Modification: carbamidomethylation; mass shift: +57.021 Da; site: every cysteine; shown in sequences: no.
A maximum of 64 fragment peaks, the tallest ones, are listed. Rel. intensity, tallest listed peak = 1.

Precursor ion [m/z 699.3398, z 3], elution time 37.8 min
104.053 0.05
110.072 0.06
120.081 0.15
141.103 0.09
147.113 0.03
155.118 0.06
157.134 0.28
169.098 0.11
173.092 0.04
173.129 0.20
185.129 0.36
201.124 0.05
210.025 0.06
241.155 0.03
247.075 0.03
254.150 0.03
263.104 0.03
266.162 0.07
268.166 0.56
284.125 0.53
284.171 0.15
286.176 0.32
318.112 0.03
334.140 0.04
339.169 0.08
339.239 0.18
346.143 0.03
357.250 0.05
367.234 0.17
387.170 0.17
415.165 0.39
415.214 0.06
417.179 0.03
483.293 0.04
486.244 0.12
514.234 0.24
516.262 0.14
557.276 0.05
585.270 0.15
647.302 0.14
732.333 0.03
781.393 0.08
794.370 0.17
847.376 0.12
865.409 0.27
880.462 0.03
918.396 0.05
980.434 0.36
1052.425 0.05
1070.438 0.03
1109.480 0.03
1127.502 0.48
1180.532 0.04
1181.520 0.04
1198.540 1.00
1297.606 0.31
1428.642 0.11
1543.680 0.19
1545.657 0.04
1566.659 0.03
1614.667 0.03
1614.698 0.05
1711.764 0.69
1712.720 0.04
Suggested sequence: LATVPADMVAFDAFMTMHK [99%]
Theoretical neutral mass: 2094.9941 Da; Cleavages seen: 17 of 18; Protein match: CBS domain containing protein (ACA1_077280, L8GM13); Location: 191-209; Organism: Acanthamoeba castellanii; Measured neutral mass: 2094.998 Da
Assignments: y10 at 1198.540, y15 at 1711.764, b3-H2O at 268.166, int PAD at 284.125, y9 at 1127.502, int PADM at 415.165, y8 at 980.434, b2 at 185.129, b3 at 286.176, y11 at 1297.606, a2 at 157.134, y7 at 865.409, int PADMV at 514.234, int TV-CO at 173.129, y13 at 1543.680, b4-H2O at 367.234, y6 at 794.370, F immonium at 120.081, y2 at 284.171, int PADMVA at 585.270, y4 at 516.262, y5 at 647.302, y15-H2O++ at 847.376, y12 at 1428.642, int PA at 169.098, int PA-CO at 141.103, b8-H2O at 781.393, y2-H2O at 266.162, y3 at 415.214, H immonium at 110.072, y14 at 1614.698, M immonium at 104.053, int TV at 201.124, y10-H2O at 1180.532, y10-NH3 at 1181.520, int AT at 173.092, int AFD at 334.140, int ADMV at 417.179, y1 at 147.113, int DMV at 346.143, b9-H2O at 880.462, int DM at 247.075, int FD at 263.104, int ADM at 318.112

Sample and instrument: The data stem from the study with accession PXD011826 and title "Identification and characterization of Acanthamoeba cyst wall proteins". The sample comes from Acanthamoeba castellanii str. Neff. Sample conditions: strain: Neff; material: purified mature cyst walls. The peptides come from proteins digested with trypsin.